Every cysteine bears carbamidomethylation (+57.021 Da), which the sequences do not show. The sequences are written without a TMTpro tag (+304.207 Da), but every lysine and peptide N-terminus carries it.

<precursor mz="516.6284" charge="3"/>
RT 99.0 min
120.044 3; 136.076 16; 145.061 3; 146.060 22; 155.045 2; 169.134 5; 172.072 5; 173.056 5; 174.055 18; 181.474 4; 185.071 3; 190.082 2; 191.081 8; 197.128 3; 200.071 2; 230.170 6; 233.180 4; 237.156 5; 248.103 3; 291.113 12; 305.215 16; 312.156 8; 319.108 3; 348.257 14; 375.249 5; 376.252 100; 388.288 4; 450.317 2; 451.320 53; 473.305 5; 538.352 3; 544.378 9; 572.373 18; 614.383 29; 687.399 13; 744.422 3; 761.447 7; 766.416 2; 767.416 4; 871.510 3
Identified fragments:
451.320 y1 +K
614.383 y2 +Y
376.252 b1 +A
473.305 b2 +P
572.373 b3 +V
687.399 b4 +D
744.422 b5 +G
348.257 a1
544.378 a3
145.061 int DG-CO
169.134 int PV-CO
173.056 int DG
197.128 int PV
248.103 int GW[Trp->Kynurenin]
312.156 int PVD
136.076 Imm-Y
305.215 intact tag
Proposed sequence: APVDGW[Trp->Kynurenin]YK
Match probability: 0.90
Modifications: oxidation to kynurenine on W6
Chemical formula: C60[13C]14H112N12[15N]4O19
Precursor mass error: -0.5 ppm
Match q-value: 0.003
Measured neutral mass: 1546.863 Da
Stretches of unproven order: none

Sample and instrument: Species in the dataset: Homo sapiens and Mus musculus. Conditions of this sample: run type: fraction series; material: hippocampus; tmt channels: wild type and Crbn knockout mice (4 each); fraction: 14. Digested with trypsin. Mass spectrometer Orbitrap Eclipse, fragmentation HCD.